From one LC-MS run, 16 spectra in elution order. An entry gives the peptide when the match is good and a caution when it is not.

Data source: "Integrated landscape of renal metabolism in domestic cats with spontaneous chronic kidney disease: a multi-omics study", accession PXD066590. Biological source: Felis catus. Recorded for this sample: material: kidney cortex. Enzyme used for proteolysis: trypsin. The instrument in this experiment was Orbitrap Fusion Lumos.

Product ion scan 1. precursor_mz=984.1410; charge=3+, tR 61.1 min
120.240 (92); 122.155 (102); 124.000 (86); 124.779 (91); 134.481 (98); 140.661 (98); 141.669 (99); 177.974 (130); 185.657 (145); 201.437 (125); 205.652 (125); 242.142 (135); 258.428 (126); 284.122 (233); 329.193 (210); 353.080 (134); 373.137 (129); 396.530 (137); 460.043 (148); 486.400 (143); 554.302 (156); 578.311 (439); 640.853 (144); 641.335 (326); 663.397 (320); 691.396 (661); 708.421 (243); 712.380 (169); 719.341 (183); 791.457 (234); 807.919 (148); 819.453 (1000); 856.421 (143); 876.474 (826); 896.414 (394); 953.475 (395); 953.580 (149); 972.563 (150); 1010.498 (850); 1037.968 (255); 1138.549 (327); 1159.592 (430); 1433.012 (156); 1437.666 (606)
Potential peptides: {"[+229.1629]-GFSGLQGP[+15.9949]P[+15.9949]GPP[+15.9949]GSP[+15.9949]GEQGPSGASGPAGPR": "35%", "something unlisted": "65%"}
Measured neutral mass: 2949.401 Da
Explained peaks:
  329.193 y3
  554.302 y6
  641.335 y7
  856.421 y10
  953.475 y11
  1010.498 y12
  1138.549 y13
  1437.666 y16
  719.341 y16++
  896.414 y20++
  1037.968 y23++
  578.311 b4
  691.396 b5
  819.453 b6
  876.474 b7
  1159.592 b10
  663.397 a5
  791.457 a6
  284.122 internal-GP[+15.9949]P[+15.9949]

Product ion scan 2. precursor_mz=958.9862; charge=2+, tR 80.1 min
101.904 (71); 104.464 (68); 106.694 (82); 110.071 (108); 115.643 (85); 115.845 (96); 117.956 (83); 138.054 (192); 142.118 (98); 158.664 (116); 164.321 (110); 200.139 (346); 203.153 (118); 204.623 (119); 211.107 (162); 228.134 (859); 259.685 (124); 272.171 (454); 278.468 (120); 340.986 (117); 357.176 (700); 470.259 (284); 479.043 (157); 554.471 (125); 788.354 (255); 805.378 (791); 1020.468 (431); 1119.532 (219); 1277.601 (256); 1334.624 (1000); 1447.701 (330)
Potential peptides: {"NLELLGGTVTNPGGSGTSSR": "90%"}
Molecular formula: C78H133N25O31
Matched intensity: 70%
Cleavages seen: 8 of 19
Species: Felis catus
Measured neutral mass: 1915.958 Da
Explained peaks:
  805.378 y9
  1020.468 y11
  1119.532 y12
  1277.601 y14
  1334.624 y15
  1447.701 y16
  228.134 b2
  357.176 b3
  470.259 b4
  788.354 y9-NH3
  211.107 b2-NH3
  200.139 a2

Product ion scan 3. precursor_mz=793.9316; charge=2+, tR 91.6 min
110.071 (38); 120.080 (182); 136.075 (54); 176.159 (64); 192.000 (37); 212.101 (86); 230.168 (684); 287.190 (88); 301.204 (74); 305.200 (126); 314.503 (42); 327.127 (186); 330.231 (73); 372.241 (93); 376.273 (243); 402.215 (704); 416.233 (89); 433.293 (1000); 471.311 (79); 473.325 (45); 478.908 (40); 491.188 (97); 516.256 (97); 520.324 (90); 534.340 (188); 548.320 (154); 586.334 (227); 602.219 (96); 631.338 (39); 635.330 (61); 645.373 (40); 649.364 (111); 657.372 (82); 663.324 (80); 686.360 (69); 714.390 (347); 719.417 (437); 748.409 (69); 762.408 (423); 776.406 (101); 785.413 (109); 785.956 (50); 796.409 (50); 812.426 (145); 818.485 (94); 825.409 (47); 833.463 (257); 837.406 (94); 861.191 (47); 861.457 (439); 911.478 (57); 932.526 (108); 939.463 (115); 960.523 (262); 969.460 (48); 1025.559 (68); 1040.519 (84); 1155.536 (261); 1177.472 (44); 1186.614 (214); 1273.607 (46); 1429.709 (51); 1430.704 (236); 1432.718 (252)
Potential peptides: {"[+229.1629]-GN[+0.9840]NFLYTNGK[+229.1629]": "95%"}
Molecular formula: C66[13C]8H113N15[15N]2O21
Matched intensity: 37%
Cleavages seen: 9 of 9
Species: Felis catus
Measured neutral mass: 1585.849 Da
Explained peaks:
  376.273 y1
  433.293 y2
  287.190 b1
  402.215 b2
  516.256 b3
  663.324 b4
  776.406 b5
  939.463 b6
  1040.519 b7
  635.330 a4
  748.409 a5
  911.478 a6
  785.413 p-NH3++
  120.080 imm F
  136.075 imm Y
  230.168 intact tag

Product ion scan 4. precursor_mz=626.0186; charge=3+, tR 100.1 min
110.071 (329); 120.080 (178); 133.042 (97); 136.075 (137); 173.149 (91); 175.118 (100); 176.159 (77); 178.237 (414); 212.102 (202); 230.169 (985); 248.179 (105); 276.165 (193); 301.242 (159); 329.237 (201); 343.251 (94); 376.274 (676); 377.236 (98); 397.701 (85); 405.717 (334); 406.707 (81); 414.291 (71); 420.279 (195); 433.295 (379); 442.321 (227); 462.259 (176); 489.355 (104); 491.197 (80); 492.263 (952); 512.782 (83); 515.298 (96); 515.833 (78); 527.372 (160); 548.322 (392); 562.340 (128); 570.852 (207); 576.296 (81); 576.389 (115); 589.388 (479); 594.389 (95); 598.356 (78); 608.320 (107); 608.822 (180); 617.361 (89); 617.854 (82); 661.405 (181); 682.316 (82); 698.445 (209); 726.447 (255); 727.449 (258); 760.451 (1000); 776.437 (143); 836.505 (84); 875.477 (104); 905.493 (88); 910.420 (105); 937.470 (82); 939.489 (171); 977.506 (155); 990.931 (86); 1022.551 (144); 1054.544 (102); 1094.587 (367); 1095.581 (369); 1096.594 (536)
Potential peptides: {"[+229.1629]-VLFHPNYDIN[+0.9840]GK[+229.1629]": "99%"}
Molecular formula: C82[13C]8H136N18[15N]2O23
Matched intensity: 36%
Cleavages seen: 10 of 11
Species: Felis catus
Measured neutral mass: 1875.034 Da
Explained peaks:
  376.274 y1
  433.295 y2
  548.322 y3
  661.405 y4
  776.437 y5
  939.489 y6
  329.237 b1
  442.321 b2
  589.388 b3
  726.447 b4
  608.320 b8++
  301.242 a1
  110.071 imm H
  120.080 imm F
  136.075 imm Y
  230.169 intact tag

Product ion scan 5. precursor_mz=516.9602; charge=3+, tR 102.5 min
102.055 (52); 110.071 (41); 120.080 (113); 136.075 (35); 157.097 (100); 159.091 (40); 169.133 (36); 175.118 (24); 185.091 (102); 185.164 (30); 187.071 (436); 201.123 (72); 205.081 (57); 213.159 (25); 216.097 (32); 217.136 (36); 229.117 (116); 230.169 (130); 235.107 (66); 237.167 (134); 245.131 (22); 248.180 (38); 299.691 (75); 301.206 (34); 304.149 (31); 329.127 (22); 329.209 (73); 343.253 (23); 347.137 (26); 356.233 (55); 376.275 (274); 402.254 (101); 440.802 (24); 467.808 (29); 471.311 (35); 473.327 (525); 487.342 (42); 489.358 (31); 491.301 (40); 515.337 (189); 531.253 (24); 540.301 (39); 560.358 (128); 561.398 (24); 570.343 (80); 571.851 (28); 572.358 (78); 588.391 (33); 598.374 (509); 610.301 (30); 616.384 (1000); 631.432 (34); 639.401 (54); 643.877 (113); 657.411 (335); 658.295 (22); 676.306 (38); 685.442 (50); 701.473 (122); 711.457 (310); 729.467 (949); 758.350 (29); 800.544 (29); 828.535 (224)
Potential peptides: {"IMNTFSVVPSPK[+229.1629]": "75%", "something unlisted": "25%"}
Measured neutral mass: 1547.859 Da
Explained peaks:
  376.275 y1
  473.327 y2
  237.167 y2++
  560.358 y3
  657.411 y4
  329.209 y4++
  245.131 b2
  639.401 y4-H2O
  676.306 b6-H2O
  217.136 a2
  329.127 internal-MNT-H2O
  347.137 internal-MNT
  120.080 imm F
  230.169 intact tag

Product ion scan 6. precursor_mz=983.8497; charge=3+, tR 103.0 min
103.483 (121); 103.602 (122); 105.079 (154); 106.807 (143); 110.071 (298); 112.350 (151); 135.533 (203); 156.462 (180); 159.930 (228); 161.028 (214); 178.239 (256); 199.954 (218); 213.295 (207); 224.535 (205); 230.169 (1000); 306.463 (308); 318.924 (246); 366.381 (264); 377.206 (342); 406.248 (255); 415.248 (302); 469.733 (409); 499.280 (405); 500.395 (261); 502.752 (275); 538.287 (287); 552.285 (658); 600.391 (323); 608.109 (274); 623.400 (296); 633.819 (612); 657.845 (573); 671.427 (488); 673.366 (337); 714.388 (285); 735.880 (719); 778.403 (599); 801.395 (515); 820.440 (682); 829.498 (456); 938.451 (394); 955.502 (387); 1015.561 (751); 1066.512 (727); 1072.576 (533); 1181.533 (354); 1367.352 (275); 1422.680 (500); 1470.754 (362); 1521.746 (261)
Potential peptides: {"[+229.1629]-VLGTAGTGEGQNIVLQN[+0.9840]GAHEVFNHR as its M+1 isotope": "80%", "[+229.1629]-VLGTAGTGEGQNIVLQNGAHEVFNHR as its M+2 isotope": "10%"}
Either deamidation, or the instrument picked a heavier isotope.
Species: Felis catus
Measured neutral mass: 2948.527 Da (M+1 peak)
Explained peaks under the best match:
  801.395 y6
  938.451 y7
  469.733 y7++
  1066.512 y9
  1181.533 y10
  1422.680 y12
  1521.746 y13
  600.391 b4
  671.427 b5
  829.498 b7
  1015.561 b9
  1072.576 b10
  110.071 imm H
  230.169 intact tag

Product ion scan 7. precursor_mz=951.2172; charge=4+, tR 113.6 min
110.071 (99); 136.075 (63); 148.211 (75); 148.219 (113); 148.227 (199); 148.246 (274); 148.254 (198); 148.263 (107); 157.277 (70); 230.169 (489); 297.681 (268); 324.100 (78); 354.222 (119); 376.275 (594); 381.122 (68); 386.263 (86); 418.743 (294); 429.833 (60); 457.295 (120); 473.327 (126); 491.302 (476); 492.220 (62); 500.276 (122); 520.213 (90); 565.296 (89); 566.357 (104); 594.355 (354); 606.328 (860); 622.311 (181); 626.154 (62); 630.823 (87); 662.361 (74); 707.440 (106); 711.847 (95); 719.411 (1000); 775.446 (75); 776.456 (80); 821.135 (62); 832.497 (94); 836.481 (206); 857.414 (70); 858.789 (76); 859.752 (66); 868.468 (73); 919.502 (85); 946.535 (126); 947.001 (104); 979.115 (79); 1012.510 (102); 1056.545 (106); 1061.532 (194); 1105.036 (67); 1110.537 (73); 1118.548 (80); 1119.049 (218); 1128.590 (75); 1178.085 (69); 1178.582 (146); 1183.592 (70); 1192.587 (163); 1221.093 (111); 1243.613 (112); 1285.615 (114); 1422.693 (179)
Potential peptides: {"[+229.1629]-INHLEYEDQYK[+229.1629]DDNFGEGNDGGILDDK[+229.1629] as its M+1 isotope": "70%", "[+229.1629]-INHLEYEDQYK[+229.1629]DDN[+0.9840]FGEGNDGGILDDK[+229.1629]": "15%", "something unlisted": "15%"}
Either deamidation, or the instrument picked a heavier isotope.
Species: Felis catus
Measured neutral mass: 3800.840 Da (M+1 peak)
Explained peaks under the best match:
  376.275 y1
  491.302 y2
  606.328 y3
  719.411 y4
  832.497 y5
  946.535 y7
  457.295 b2
  594.355 b3
  297.681 b3++
  707.440 b4
  354.222 b4++
  836.481 b5
  418.743 b5++
  500.276 b6++
  1128.590 b7
  1243.613 b8
  622.311 b8++
  1061.532 b13++
  1118.548 b14++
  566.357 a3
  110.071 imm H
  136.075 imm Y
  230.169 intact tag
  1119.049 b14++ M+1

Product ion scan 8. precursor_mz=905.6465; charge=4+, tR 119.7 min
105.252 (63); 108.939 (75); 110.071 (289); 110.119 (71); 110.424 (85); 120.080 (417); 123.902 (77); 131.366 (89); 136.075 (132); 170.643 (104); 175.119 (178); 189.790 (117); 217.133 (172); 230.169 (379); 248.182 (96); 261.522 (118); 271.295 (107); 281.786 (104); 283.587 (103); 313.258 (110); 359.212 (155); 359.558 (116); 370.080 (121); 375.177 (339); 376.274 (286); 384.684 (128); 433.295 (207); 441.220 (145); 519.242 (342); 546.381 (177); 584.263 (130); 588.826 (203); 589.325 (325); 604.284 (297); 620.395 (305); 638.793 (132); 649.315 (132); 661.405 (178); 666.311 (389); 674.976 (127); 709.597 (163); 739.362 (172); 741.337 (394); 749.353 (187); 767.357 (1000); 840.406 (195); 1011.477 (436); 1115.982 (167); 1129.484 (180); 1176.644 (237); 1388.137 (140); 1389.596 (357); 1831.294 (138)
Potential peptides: {"[+229.1629]-EC[+57.0215]FTPFVN[+0.9840]GSFFEHDGQPYC[+57.0215]EVHYHER as its M+1 isotope": "80%", "[+229.1629]-EC[+57.0215]FTPFVNGSFFEHDGQ[+0.9840]PYC[+57.0215]EVHYHER as its M+1 isotope": "10%"}
Species: Felis catus
Measured neutral mass: 3618.557 Da (M+1 peak)
Explained peaks under the best match:
  175.119 y1
  441.220 y3
  604.284 y4
  741.337 y5
  840.406 y6
  1129.484 y8
  1389.596 y10
  359.212 b1
  519.242 b2
  666.311 b3
  767.357 b4
  1011.477 b6
  749.353 b4-H2O
  739.362 a4
  110.071 imm H
  120.080 imm F
  136.075 imm Y
  230.169 intact tag

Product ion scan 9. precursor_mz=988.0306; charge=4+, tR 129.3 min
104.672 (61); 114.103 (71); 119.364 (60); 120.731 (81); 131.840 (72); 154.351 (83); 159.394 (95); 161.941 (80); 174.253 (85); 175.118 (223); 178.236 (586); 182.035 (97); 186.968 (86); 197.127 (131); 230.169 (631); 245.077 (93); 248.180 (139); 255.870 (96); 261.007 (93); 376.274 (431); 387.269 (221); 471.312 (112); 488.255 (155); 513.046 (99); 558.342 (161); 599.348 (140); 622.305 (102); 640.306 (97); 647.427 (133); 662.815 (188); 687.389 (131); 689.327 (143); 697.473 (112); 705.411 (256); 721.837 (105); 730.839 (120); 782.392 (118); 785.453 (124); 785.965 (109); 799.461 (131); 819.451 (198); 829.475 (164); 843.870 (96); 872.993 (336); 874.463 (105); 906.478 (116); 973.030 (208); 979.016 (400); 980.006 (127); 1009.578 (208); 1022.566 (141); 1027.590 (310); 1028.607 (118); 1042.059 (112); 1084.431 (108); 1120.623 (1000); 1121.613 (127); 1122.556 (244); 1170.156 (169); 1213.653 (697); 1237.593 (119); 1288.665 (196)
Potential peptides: {"[+229.1629]-LQSFNSSEDSATLVPVVAESSK[+229.1629]PPETVAQDK[+229.1629] as its M+1 isotope": "99%"}
Molecular formula: C164[13C]12H286N39[15N]3O59
Matched intensity: 47%
Cleavages seen: 16 of 30
Species: Felis catus
Measured neutral mass: 3948.093 Da (M+1 peak)
Explained peaks:
  376.274 y1
  1213.653 y9
  785.965 y10++
  829.475 y11++
  872.993 y12++
  973.030 y14++
  1022.566 y15++
  1120.623 y17++
  1170.156 y18++
  471.312 b2
  558.342 b3
  705.411 b4
  819.451 b5
  906.478 b6
  1122.556 b8
  1237.593 b9
  197.127 internal-VP
  245.077 internal-ED
  230.169 intact tag

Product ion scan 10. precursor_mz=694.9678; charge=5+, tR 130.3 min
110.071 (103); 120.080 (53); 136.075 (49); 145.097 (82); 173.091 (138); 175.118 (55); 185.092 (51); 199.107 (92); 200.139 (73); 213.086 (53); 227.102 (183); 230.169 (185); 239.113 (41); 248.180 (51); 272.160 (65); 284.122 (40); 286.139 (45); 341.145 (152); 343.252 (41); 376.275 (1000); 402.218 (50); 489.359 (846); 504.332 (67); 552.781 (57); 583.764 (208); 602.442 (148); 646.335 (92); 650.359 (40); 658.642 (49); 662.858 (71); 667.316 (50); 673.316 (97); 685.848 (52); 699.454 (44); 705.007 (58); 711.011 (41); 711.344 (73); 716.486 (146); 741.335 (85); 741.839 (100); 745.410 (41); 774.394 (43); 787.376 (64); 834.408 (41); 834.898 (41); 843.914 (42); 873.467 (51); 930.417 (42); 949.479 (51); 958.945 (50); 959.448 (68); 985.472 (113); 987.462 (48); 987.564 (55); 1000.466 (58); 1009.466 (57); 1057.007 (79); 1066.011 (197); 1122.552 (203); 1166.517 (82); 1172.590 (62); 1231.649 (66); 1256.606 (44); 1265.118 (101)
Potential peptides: {"TAVIDHHNYDISDLGQHTLIVADPENLLK[+229.1629]": "99%"}
Molecular formula: C151[13C]4H245N40[15N]O49
Matched intensity: 76%
Cleavages seen: 14 of 28
Species: Felis catus
Measured neutral mass: 3469.803 Da
Explained peaks:
  376.275 y1
  489.359 y2
  602.442 y3
  716.486 y4
  173.091 b2
  272.160 b3
  774.394 b7
  1166.517 b10
  583.764 b10++
  741.335 b13++
  958.945 b17++
  1009.466 b18++
  673.316 b18+++
  1066.011 b19++
  711.011 b19+++
  1122.552 b20++
  1265.118 b23++
  699.454 y4-NH3
  1000.466 b18-H2O++
  1057.007 b19-H2O++
  1256.606 b23-NH3++
  145.097 a2
  185.092 internal-DP-CO
  199.107 internal-PE-CO
  213.086 internal-DP
  227.102 internal-PE
  239.113 internal-HT
  284.122 internal-ADP
  286.139 internal-DLG
  341.145 internal-PEN
  110.071 imm H
  136.075 imm Y
  230.169 intact tag
  711.344 b19+++ M+1
  741.839 b13++ M+1
  959.448 b17++ M+1

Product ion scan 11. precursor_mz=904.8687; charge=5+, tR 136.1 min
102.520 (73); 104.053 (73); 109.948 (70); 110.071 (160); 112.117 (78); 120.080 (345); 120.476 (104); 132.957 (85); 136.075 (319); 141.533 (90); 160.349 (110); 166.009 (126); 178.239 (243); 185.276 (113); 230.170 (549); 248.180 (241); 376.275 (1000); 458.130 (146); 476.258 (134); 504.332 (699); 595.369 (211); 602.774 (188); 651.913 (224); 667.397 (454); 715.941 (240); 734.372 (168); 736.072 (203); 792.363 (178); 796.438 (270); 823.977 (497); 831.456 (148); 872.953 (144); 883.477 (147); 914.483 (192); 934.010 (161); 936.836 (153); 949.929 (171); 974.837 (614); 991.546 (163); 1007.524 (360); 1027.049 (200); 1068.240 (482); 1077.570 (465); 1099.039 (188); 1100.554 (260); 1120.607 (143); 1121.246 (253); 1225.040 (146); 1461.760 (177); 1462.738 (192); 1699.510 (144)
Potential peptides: {"[+229.1629]-TYQK[+229.1629]PIIQSEYGADTIAGFHQDPPLMFSEEYQK[+229.1629] as its M+1 isotope": "90%"}
Molecular formula: C198[13C]12H315N44[15N]3O61S
Matched intensity: 53%
Cleavages seen: 11 of 32
Species: Felis catus
Measured neutral mass: 4519.307 Da (M+1 peak)
Explained peaks:
  376.275 y1
  504.332 y2
  667.397 y3
  796.438 y4
  595.369 b6++
  651.913 b7++
  715.941 b8++
  823.977 b10++
  1027.049 b14++
  1077.570 b15++
  1461.760 b22++
  974.837 b22+++
  104.053 imm M
  110.071 imm H
  120.080 imm F
  136.075 imm Y
  230.170 intact tag

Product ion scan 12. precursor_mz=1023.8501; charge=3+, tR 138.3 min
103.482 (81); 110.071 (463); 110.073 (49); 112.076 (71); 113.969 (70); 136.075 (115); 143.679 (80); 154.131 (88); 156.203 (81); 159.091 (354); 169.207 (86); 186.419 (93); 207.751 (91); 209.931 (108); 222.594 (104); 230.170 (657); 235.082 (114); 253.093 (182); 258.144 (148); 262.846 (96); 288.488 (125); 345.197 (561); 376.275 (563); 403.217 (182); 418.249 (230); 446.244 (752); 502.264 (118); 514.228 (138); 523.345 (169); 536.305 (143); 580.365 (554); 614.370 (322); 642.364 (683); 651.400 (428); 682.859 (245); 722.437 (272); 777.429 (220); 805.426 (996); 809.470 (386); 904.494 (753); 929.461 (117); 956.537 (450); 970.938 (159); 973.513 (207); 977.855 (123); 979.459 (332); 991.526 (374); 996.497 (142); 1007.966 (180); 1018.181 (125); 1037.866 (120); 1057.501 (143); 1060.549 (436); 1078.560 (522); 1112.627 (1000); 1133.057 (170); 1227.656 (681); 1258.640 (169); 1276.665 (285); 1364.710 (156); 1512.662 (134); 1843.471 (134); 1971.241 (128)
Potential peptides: {"[+229.1629]-DTPVYVSSPTWENHN[+0.9840]GVFSAAGFK[+229.1629]": "99%"}
Molecular formula: C135[13C]8H207N31[15N]2O42
Matched intensity: 84%
Cleavages seen: 19 of 23
Species: Felis catus
Measured neutral mass: 3068.528 Da
Explained peaks:
  376.275 y1
  523.345 y2
  580.365 y3
  651.400 y4
  722.437 y5
  809.470 y6
  956.537 y7
  1112.627 y9
  1227.656 y10
  1364.710 y11
  682.859 y11++
  996.497 y16++
  1133.057 y19++
  345.197 b1
  446.244 b2
  642.364 b4
  805.426 b5
  904.494 b6
  991.526 b7
  1078.560 b8
  1276.665 b10
  979.459 b15++
  1007.966 b16++
  1057.501 b17++
  973.513 b7-H2O
  1060.549 b8-H2O
  1258.640 b10-H2O
  970.938 b15-NH3++
  418.249 a2
  614.370 a4
  777.429 a5
  1018.181 p-NH3+++
  253.093 internal-HN[+0.9840]
  514.228 internal-PTWE
  110.071 imm H
  136.075 imm Y
  159.091 imm W
  230.170 intact tag

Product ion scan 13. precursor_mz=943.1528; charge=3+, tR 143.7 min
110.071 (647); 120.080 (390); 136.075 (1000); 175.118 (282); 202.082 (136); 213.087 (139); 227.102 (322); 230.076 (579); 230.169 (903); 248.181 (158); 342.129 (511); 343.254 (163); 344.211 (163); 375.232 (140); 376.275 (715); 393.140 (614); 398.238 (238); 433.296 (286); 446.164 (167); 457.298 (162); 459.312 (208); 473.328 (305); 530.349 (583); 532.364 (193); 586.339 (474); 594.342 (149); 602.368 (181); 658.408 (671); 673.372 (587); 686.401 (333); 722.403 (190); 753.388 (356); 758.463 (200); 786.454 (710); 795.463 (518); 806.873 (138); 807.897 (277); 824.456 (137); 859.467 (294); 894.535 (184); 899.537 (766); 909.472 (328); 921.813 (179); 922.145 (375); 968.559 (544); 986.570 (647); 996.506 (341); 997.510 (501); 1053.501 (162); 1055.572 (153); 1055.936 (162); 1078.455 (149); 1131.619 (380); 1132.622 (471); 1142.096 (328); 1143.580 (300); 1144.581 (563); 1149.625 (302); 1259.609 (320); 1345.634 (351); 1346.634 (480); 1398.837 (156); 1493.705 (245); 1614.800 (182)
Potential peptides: {"[+229.1629]-NLESLLSYPEDFAC[+57.0215]VHQAM[+15.9949]K[+229.1629] as its M+1 isotope": "90%"}
Molecular formula: C119[13C]8H198N28[15N]2O38S2
Matched intensity: 54%
Cleavages seen: 12 of 19
Species: Felis catus
Measured neutral mass: 2826.437 Da (M+1 peak)
Explained peaks:
  376.275 y1
  594.342 y3
  722.403 y4
  859.467 y5
  344.211 b1
  457.298 b2
  586.339 b3
  673.372 b4
  786.454 b5
  899.537 b6
  986.570 b7
  1149.625 b8
  459.312 y2-CH4SO
  530.349 y3-CH4SO
  658.408 y4-CH4SO
  795.463 y5-CH4SO
  894.535 y6-CH4SO
  968.559 b7-H2O
  1131.619 b8-H2O
  1132.622 b8-NH3
  758.463 a5
  342.129 internal-PED
  110.071 imm H
  120.080 imm F
  136.075 imm Y
  230.169 intact tag

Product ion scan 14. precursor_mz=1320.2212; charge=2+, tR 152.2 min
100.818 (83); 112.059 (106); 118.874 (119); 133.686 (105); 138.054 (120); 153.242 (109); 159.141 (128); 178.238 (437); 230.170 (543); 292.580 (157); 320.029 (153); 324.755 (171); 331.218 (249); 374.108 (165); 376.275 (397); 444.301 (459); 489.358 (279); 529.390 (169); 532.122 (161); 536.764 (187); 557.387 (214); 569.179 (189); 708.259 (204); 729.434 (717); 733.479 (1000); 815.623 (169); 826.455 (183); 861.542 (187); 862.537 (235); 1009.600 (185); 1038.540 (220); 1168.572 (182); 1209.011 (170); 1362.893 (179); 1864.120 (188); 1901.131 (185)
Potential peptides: {"[+229.1629]-TLIGDHGDELYSVFGAPFLK[+229.1629] as its M+2 isotope": "90%"}
Molecular formula: C118[13C]8H191N25[15N]2O34
Matched intensity: 51%
Cleavages seen: 9 of 19
Measured neutral mass: 2638.428 Da (M+2 peak)
Explained peaks:
  376.275 y1
  489.358 y2
  733.479 y4
  861.542 y6
  331.218 b1
  444.301 b2
  557.387 b3
  729.434 b5
  1038.540 b8
  529.390 a3
  230.170 intact tag

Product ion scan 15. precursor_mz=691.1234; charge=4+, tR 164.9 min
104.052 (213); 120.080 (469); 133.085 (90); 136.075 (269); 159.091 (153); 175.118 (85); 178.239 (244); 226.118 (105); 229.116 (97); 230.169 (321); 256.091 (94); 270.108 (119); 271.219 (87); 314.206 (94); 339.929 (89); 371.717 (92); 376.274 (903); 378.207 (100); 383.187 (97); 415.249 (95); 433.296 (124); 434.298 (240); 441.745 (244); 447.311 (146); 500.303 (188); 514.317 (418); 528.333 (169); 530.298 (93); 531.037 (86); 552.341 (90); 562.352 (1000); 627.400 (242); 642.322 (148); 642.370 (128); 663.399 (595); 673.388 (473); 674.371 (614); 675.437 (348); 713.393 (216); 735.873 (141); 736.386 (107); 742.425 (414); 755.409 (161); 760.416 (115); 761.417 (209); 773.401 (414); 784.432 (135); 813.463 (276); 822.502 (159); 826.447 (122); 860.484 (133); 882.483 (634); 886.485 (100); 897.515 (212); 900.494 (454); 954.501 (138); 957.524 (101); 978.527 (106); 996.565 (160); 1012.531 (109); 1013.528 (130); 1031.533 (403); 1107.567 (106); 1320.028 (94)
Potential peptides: {"[+229.1629]-GQVIDASMVEGTAYLSSFLWK[+229.1629] as its M+1 isotope": "99%"}
Molecular formula: C121[13C]8H200N26[15N]2O36S
Matched intensity: 49%
Cleavages seen: 12 of 20
Species: Felis catus
Measured neutral mass: 2760.464 Da (M+1 peak)
Explained peaks:
  376.274 y1
  562.352 y2
  675.437 y3
  822.502 y4
  996.565 y6
  415.249 b2
  514.317 b3
  627.400 b4
  742.425 b5
  813.463 b6
  900.494 b7
  1031.533 b8
  882.483 b7-H2O
  1013.528 b8-H2O
  229.116 internal-ID
  104.052 imm M
  120.080 imm F
  136.075 imm Y
  159.091 imm W
  230.169 intact tag

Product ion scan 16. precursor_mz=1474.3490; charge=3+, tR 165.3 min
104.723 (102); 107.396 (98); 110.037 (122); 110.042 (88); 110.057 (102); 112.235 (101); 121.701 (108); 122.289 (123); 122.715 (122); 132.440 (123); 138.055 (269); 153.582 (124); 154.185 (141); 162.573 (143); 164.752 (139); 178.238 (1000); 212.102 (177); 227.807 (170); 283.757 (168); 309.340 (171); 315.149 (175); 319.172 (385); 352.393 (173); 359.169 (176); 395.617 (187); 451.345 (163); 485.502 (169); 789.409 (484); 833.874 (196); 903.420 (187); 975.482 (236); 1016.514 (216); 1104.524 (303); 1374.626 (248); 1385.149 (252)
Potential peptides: {"[+229.1629]-SQC[+57.0215]LAWEELEDQLPNFLEELPDC[+57.0215]PC[+57.0215]TLAQAQADSGR as its M+1 isotope": "55%", "something unlisted": "45%"}
Measured neutral mass: 4420.025 Da (M+1 peak)
Explained peaks:
  319.172 y3
  903.420 y9
  1016.514 y10
  1374.626 y13
  789.409 b5
  975.482 b6
  1104.524 b7
  359.169 internal-PNF